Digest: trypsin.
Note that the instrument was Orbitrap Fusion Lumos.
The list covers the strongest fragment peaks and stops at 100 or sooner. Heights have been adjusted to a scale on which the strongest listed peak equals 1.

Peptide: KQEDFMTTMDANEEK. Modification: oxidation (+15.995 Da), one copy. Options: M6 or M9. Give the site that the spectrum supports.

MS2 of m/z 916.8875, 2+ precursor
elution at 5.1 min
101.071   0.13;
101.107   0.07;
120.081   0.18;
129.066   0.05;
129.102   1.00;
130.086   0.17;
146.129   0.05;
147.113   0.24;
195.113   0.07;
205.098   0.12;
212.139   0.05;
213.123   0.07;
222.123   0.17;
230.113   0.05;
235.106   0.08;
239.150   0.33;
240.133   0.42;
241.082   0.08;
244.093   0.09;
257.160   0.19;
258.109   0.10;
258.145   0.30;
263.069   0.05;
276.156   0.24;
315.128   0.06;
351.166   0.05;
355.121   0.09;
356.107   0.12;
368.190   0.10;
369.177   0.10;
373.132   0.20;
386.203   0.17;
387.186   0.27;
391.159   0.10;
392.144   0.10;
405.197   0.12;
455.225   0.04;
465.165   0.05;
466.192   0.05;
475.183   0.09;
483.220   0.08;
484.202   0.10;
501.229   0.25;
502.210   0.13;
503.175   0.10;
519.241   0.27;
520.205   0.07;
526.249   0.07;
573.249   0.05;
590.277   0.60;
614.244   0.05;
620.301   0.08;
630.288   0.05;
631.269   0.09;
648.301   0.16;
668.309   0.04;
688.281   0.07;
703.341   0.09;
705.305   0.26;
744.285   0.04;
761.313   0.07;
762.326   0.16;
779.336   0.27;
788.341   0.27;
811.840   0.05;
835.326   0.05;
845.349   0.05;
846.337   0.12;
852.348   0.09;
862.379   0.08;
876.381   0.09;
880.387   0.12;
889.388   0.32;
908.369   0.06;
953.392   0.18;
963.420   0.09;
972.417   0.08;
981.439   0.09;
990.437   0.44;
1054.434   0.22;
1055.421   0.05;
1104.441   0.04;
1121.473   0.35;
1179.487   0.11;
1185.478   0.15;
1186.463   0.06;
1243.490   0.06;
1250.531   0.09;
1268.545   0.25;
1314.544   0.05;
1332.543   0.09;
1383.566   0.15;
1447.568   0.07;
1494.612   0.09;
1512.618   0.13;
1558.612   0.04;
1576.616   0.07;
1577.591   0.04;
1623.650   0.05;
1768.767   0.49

A fit to b(6) at 779.336, y(8) at 953.392 and y(9) at 1054.434 is obtained with M9 and not with M6. The modification is assigned to M9: KQEDFMTTM(+15.99)DANEEK.

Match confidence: 0.99
Fragment annotation: 129.102: y(1)-H2O, 590.277: y(5), 990.437: y(9)-CH4SO, 240.133: b(2)-NH3, 1121.473: y(10)-CH4SO, 239.150: b(2)-H2O, 889.388: y(8)-CH4SO, 258.145: y(2)-H2O, 519.241: y(4), 387.186: y(3)-H2O, 788.341: y(7)-CH4SO, 779.336: b(6), 705.305: y(6), 1268.545: y(11)-CH4SO, 501.229: b(4), 276.156: y(2), 147.113: y(1), 1054.434: y(9), 373.132: int(QED), 257.160: b(2), 953.392: y(8), 120.081: immonium F, 130.086: y(1)-NH3, 386.203: b(3), 648.301: b(5), 1383.566: y(12)-CH4SO, 1185.478: y(10), 1512.618: y(13)-CH4SO, 101.071: immonium Q, 502.210: y(4)-NH3, 405.197: y(3), 880.387: b(7), 484.202: b(4)-NH3, 258.109: int(QE), 369.177: b(3)-NH3, 392.144: int(EDF), 368.190: b(3)-H2O, 631.269: b(5)-NH3, 852.348: y(7), 244.093: int(NE), 1250.531: b(11)-CH4SO, 963.420: b(8)-H2O, 1332.543: y(11), 981.439: b(8), 862.379: b(7)-H2O, 620.301: a(5), 483.220: b(4)-H2O, 1576.616: y(13), 1447.568: y(12), 101.107: a(1), 688.281: y(6)-NH3, 520.205: int(QEDF), 315.128: int(ANE), 1243.490: b(10), 908.369: precursor-NH3++, 263.069: int(M(+15.99)D), 630.288: b(5)-H2O, 230.113: int(QE-CO), 465.165: int(TTM(+15.99)D), 573.249: y(5)-NH3, 1314.544: b(11), 1558.612: y(13)-H2O